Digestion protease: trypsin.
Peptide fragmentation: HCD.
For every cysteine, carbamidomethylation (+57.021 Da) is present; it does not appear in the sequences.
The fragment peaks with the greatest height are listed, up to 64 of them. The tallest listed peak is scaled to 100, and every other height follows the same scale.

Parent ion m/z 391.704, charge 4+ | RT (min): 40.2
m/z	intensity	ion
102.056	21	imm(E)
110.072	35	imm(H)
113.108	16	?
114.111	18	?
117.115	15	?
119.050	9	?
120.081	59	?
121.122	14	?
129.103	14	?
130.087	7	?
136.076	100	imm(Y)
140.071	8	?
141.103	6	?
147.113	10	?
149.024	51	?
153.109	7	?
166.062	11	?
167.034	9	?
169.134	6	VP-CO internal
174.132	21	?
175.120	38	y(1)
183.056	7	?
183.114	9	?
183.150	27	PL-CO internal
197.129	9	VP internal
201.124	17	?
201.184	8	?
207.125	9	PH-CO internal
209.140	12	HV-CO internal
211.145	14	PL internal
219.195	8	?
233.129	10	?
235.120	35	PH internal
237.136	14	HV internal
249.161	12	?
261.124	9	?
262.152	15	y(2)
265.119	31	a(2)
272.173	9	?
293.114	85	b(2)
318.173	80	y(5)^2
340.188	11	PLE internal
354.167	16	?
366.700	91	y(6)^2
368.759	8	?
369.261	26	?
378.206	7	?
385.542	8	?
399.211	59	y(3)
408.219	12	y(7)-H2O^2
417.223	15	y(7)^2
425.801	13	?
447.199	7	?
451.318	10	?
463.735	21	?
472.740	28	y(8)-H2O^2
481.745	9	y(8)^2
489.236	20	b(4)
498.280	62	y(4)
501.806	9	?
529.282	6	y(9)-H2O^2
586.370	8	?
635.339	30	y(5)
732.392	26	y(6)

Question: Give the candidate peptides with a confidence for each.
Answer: YEVPLETPHVHSR (confidence 99%)

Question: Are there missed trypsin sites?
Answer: Missed sites: 0.